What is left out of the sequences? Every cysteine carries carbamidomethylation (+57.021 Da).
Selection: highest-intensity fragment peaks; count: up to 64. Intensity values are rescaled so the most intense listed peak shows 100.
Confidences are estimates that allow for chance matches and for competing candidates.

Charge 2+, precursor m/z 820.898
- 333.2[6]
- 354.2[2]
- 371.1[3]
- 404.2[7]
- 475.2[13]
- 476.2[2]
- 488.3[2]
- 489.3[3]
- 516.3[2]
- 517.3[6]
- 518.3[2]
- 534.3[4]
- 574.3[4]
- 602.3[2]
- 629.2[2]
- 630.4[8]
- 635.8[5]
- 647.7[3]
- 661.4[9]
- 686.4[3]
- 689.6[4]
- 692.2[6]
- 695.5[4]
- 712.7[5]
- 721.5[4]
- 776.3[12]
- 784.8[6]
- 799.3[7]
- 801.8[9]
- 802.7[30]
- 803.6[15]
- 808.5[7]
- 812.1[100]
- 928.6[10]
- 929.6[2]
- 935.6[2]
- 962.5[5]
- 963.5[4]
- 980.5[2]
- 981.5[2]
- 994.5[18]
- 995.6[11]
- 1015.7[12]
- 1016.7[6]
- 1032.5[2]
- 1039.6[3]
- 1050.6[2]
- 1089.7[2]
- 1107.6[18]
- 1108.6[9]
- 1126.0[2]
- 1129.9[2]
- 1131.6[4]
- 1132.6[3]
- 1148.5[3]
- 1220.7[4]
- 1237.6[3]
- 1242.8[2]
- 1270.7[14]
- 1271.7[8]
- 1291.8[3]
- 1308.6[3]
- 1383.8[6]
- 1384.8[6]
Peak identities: 812.1 [precursor-18^2], 994.5 [y_9], 1107.6 [y_10], 1270.7 [y_11], 475.2 [y_5], 776.3 [y_8], 995.6 [y_9 isotope], 661.4 [y_7], 1108.6 [y_10 isotope], 1271.7 [y_11 isotope], 630.4 [b_5-17], 404.2 [y_4], 517.3 [b_4-17], 333.2 [y_3], 1383.8 [y_12], 635.8 [y_11^2], 962.5 [b_7-18], 574.3 [y_6], 534.3 [b_4], 371.1 [b_3], 1237.6 [b_10], 1148.5 [b_9-18], 1308.6 [b_11], 980.5 [b_7], 518.3 [b_4-17 isotope], 476.2 [y_5 isotope], 354.2 [b_3-17], 516.3 [b_4-18]
Possible identities:
* QELYLW[Dioxidation]DSVAASAR | high, 90%
Calculated mass: 1639.7842 Da | Explained intensity: 60% | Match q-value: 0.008

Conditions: Source species: Populus tremula x Populus alba. Protein digestion was performed with trypsin. Mass spectrometer used: LTQ Orbitrap Velos. Fragment masses are of low resolution, good to about 0.5 m/z.